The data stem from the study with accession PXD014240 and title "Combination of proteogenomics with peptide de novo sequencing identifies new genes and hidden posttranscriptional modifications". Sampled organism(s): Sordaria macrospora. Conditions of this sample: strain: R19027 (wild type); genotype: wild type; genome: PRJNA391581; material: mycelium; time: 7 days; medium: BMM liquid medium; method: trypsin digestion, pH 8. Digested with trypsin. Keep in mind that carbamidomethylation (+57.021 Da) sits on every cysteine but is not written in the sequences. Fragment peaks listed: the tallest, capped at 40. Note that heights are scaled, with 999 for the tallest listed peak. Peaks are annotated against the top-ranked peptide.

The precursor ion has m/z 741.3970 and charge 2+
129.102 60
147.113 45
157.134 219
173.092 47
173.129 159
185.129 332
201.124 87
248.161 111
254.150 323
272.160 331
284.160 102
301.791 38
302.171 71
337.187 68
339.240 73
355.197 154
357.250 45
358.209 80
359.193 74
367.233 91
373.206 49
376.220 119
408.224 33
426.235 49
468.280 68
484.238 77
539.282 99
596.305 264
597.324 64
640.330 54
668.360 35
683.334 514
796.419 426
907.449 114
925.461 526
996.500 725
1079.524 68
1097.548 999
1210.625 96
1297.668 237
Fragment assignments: y1 +K at 147.113, y2 +T at 248.161, y3 +Q at 376.220, y4 +Y at 539.282, y5 +G at 596.305, y6 +S at 683.334, y7 +L at 796.419, y8 +E at 925.461, y9 +A at 996.500, y10 +T at 1097.548, y11 +L at 1210.625, y12 +S at 1297.668, b2 +LA at 185.129, b3 +S at 272.160, y1-H2O at 129.102, y3-H2O at 358.209, y3-NH3 at 359.193, y8-H2O at 907.449, y12-H2O++ at 640.330, b3-H2O at 254.150, b4-H2O at 367.233, b5-H2O at 468.280, b7-H2O at 668.360, a2 at 157.134, int. TA at 173.092, int. SL-CO at 173.129, int. SL at 201.124, int. SLT-H2O at 284.160, int. SLT at 302.171, int. ASLT at 373.206
Candidates, best first:
* LASLTAELSGYQTK: firm
Modified residues: none
Chemical formula: C65H108N16O23
Calculated monoisotopic mass: 1480.7773 Da
Matched intensity: 91%
Bonds covered: 12 of 13
Protein: Charged multivesicular body protein 5 (SMACR_06088, A0A8S8ZT05)
Species: Sordaria macrospora
Stretches of unproven order: L1-A2